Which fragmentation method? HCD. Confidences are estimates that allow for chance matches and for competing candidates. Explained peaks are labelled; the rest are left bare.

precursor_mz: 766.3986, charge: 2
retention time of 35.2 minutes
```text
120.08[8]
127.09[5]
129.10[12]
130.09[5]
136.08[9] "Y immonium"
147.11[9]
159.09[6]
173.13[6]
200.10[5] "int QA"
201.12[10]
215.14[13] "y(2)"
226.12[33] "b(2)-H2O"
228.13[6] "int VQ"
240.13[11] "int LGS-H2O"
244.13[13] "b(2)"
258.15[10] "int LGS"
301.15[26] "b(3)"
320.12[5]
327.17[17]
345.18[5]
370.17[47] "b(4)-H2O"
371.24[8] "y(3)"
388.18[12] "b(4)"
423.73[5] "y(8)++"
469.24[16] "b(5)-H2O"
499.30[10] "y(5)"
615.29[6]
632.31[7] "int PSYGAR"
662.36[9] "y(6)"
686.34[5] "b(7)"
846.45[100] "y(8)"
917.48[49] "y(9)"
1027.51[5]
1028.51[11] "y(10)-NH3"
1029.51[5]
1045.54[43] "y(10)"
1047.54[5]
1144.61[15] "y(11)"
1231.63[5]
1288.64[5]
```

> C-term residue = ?
Valine, symbol V.

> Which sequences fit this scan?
{"(carb)-SLGSVQAPSYGARPV": "99%"}